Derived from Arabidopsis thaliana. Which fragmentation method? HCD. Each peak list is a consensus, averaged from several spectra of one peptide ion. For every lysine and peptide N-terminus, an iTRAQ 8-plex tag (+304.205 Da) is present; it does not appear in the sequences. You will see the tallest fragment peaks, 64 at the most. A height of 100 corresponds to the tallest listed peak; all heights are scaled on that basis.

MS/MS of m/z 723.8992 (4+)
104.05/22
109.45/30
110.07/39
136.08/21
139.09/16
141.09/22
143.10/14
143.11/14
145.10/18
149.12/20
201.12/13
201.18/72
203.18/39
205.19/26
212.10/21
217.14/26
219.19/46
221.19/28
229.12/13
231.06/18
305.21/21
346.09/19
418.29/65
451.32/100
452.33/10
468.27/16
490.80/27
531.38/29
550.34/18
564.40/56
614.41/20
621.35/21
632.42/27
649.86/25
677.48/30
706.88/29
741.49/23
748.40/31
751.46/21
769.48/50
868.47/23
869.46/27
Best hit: IITHPNFNGNTLDN[+0.9840]DIMLIK (confidence 0.80) / IITHPNFNGN[+0.9840]TLDNDIMLIK (confidence 0.15)
The doubt is over which residue is modified.
Peaks accounted for (first sequence): M immonium 104.05 | H immonium 110.07 | internal LD-CO 201.12 | internal PN 212.10 | internal LD 229.12 | internal DN[+0.9840] 231.06 | intact tag 305.21 | internal DN[+0.9840]D 346.09 | b1 418.29 | y1 451.32 | y1 iso1 452.33 | b6^2 490.80 | b2 531.38 | y2 564.40 | b3-H2O 614.41 | b8^2 621.35 | b3 632.42 | b9^2 649.86 | y3 677.48 | b10^2 706.88 | a4 741.49 | b11-H2O^2 748.40 | b4-H2O 751.46 | b4 769.48